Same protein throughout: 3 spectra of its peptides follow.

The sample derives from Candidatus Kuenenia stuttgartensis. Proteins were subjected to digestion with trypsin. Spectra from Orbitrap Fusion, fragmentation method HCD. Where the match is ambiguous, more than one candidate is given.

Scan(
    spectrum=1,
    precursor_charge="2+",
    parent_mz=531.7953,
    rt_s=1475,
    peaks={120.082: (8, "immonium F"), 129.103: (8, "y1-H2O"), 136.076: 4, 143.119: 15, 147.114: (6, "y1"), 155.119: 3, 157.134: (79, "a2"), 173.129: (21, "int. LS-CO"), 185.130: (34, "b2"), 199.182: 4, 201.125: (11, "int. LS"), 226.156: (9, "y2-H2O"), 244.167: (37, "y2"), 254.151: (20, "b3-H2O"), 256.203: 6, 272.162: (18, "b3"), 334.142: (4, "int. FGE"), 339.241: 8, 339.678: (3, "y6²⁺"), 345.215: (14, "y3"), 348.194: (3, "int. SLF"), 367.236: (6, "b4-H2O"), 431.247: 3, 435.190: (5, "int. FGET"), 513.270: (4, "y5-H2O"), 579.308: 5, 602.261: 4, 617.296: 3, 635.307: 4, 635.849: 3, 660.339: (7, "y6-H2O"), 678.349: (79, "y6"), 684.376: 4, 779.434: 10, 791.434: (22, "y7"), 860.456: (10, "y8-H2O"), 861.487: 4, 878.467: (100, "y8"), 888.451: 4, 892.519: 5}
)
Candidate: ALSLFGETPK
Confidence in the match: confident

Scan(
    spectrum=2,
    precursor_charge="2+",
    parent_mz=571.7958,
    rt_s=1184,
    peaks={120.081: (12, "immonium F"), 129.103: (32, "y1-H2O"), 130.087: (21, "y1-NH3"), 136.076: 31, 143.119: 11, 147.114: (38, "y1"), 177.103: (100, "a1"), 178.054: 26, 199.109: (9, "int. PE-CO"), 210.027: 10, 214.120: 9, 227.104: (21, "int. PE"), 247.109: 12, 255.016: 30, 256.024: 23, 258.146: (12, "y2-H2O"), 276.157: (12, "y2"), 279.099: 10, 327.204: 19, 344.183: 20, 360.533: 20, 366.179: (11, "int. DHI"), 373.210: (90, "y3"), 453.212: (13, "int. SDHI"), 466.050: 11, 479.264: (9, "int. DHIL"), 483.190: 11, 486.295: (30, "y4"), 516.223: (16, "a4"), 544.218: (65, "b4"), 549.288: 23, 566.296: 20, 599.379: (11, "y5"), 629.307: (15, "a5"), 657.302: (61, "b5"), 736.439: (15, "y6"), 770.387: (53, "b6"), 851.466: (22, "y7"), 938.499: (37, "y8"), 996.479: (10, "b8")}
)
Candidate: [Carbamidomethyl]-FSDHILPEK
Confidence in the match: fairly confident

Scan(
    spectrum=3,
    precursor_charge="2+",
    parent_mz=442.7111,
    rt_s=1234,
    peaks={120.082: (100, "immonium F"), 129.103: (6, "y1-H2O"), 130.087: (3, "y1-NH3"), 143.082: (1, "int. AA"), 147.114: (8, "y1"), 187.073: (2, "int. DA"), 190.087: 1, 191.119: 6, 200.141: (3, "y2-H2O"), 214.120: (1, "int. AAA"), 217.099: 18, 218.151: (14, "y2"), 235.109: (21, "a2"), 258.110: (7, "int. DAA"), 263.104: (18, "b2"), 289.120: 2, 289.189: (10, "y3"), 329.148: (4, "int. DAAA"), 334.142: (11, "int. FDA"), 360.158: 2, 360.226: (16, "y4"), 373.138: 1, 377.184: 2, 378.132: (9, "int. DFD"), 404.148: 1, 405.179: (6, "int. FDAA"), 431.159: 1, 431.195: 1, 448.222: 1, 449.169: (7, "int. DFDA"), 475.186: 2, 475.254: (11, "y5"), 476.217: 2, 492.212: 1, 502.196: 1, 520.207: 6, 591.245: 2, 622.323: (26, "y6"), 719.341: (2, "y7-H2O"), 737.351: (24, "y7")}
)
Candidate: FDFDAAAK
Confidence in the match: confident

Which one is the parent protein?
Putative ribokinase RbsK (rbsK, Q1PYW4, Kuenenia stuttgartiensis).

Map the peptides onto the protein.
FSDHILPEK (21-29), ALSLFGETPK (56-65), FDFDAAAK (127-134).

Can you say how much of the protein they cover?
9% (27 of 316 residues).